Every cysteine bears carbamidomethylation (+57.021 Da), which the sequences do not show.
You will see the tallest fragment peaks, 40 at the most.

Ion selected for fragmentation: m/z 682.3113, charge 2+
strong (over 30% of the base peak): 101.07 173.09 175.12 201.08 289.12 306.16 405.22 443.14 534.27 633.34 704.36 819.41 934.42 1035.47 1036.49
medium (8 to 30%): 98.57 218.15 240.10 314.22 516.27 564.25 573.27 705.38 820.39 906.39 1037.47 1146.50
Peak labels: [(101.07, "immonium Q"), (173.09, "a2"), (175.12, "y1"), (201.08, "b2"), (306.16, "y2"), (405.22, "y3"), (516.27, "y4-H2O"), (534.27, "y4"), (573.27, "y10-H2O++"), (633.34, "y5"), (704.36, "y6"), (819.41, "y7"), (934.42, "y8"), (1035.47, "y9"), (1146.50, "y10-NH3")]
Leading candidate: AEQTDDAVEVMR
Certainty: 0.99
Error: -0.4 ppm
Source protein: DhaL domain-containing protein (SP_0443, A0A0H2UNS2)
Residues: 146-157
Neutral mass: 1362.608 Da

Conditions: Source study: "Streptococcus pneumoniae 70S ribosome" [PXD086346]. Source species: Streptococcus pneumoniae TIGR4. Recorded for this sample: strain: TIGR4; material: purified 70S ribosome; extract: in-gel trypsin digest, three gel slices. The proteins had been digested by trypsin. Spectrometer: Q Exactive HF.